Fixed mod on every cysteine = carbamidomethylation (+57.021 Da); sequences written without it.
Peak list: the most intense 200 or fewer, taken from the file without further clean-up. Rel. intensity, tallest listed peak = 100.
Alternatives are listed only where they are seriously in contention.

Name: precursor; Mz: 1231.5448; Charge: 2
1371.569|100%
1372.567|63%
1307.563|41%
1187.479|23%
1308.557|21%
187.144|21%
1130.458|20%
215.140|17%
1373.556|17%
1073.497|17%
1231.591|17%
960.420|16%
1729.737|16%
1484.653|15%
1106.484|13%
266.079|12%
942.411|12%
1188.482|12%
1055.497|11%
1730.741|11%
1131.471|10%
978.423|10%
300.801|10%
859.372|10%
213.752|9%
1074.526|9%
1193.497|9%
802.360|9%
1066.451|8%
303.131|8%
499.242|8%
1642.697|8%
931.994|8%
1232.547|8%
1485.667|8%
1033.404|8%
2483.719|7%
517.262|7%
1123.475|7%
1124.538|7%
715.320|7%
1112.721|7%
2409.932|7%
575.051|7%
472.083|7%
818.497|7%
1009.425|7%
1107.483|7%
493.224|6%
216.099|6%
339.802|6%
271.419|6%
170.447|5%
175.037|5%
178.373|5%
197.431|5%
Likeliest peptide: TLSQSSESGTLPSGPPGHTM[Oxidation]EVSC (90%)
Chemical formula: C99H160N28O41S2; Monoisotopic mass: 2461.0737 Da; Matched intensity: 69%; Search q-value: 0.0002; Species: Rattus norvegicus; Measured neutral mass: 2461.075 Da; Order not shown by the fragments: T1-L2, S3-S5, S6-E7, G9-T10, P12-S13, P16-V22, S23-C24
Peaks accounted for:
266.079 → y2
1033.404 → y9
1130.458 → y10
1187.479 → y11
1371.569 → y13
1484.653 → y14
1642.697 → y16
1729.737 → y17
215.140 → b2
517.262 → b5
978.423 → b10
1123.475 → y11-CH4SO
1307.563 → y13-CH4SO
499.242 → b5-H2O
715.320 → b7-H2O
802.360 → b8-H2O
859.372 → b9-H2O
960.420 → b10-H2O
1073.497 → b11-H2O
187.144 → a2
216.099 → internal SQ
303.131 → internal SQS
1131.471 → y10 13C
1188.482 → y11 13C
1308.557 → y13-CH4SO 13C
1372.567 → y13 13C
1485.667 → y14 13C
1730.741 → y17 13C

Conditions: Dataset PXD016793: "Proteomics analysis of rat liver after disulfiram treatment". The sample derives from Rattus norvegicus. Recorded for this sample: strain: Sprague-Dawley; material: liver; treatment: disulfiram; dose: 100 mg/kg body weight; medium: standard diet; time: 12 weeks. Enzyme used for proteolysis: trypsin. Instrument and fragmentation method: Q Exactive, HCD.